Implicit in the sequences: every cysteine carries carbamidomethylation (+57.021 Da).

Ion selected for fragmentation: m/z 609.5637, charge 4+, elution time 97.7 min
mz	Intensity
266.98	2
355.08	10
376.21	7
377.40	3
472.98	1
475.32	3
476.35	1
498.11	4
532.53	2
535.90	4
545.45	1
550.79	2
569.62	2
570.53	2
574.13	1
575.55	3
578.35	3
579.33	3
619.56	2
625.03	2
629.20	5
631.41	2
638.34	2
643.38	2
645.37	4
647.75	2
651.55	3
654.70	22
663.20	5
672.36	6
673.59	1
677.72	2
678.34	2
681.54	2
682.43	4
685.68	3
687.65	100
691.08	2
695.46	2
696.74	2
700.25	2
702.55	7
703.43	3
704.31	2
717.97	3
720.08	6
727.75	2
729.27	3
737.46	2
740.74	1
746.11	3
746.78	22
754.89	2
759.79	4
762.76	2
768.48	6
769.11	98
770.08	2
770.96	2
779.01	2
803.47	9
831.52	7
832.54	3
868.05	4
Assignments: 376.21 = y(3) +PFL, 475.32 = y(4) +V, 702.55 = y(6) +AR, 831.52 = y(7) +E, 695.46 = y(12)^2+, 717.97 = b(12)^2+, 746.78 = b(13)^2+ +G, 654.70 = b(17)^3+, 687.65 = b(18)^3+ +V, 769.11 = b(20)^3+ +PF, 703.43 = y(6) iso1, 832.54 = y(7) iso1
Best candidate: DCLRANKSTMAWGLEARVPFL
ID confidence: 0.99
Elemental formula: C107H171N31O30S2
Monoisotopic mass: 2434.2250 Da
Precursor error: +0.3 ppm
Share of listed intensity explained: 65%
Backbone bonds with an ion: 8 of 20
Protein match: Probable asparagine synthetase [glutamine-hydrolyzing] (asn1, P78753)
Position in protein: 392-412
Taxon: Schizosaccharomyces pombe
Measured neutral mass: 2434.226 Da
Stretches of unproven order: D1-T9, M10-W12, A16-R17, P19-F20

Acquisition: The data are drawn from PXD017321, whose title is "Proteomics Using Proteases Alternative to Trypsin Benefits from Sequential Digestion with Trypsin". The sample was taken from Schizosaccharomyces pombe OY26. MS instrument: LTQ Orbitrap Elite | fragmentation: CID. Fragment masses are of low resolution, good to about 0.5 m/z.